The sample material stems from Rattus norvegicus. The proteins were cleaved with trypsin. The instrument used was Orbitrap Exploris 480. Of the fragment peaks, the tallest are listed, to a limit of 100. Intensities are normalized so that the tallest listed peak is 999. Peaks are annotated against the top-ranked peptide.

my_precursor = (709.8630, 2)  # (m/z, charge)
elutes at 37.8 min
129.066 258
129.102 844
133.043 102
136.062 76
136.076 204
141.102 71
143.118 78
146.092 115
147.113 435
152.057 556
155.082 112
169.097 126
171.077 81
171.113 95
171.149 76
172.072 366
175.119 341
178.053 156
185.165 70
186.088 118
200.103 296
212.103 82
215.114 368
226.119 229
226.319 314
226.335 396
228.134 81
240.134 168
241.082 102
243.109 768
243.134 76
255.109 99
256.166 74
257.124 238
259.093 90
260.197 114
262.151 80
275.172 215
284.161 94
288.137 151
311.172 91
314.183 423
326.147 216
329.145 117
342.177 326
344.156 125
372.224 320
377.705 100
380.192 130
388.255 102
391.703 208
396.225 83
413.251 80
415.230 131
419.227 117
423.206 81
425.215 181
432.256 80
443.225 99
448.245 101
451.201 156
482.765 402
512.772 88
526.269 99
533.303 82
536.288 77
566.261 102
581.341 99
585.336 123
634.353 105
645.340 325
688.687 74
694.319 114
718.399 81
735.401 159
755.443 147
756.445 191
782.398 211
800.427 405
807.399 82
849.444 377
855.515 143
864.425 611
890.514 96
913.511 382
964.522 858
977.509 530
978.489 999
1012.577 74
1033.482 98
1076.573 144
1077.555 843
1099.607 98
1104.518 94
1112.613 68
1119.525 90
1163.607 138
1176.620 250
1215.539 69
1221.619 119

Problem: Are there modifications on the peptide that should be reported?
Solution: No, none to report.

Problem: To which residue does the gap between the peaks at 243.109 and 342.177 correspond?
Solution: A difference of 99.068 is observed; it matches valine (V), residue mass 99.068.

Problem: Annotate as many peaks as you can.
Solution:
175.119: y1 +R
262.151: y2 +S
432.256: y4 +GL
533.303: y5 +T
634.353: y6 +T
735.401: y7 +T
849.444: y8 +N
978.489: y9 +E
1077.555: y10 +V
1176.620: y11 +V
172.072: b3 +GGG
243.109: b4 +A
342.177: b5 +V
415.230: y4-NH3
215.114: a4
314.183: a5
186.088: internal GGA
228.134: internal GAV

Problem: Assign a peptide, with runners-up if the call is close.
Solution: GGGAVVENTTTGLSR [high, 99%]

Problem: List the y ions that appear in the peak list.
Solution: y1, y2, y4, y5, y6, y7, y8, y9, y10 and y11.

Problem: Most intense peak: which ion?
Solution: That peak, m/z 978.489, is y9: the last 9 residues (ENTTTGLSR), charge 1+.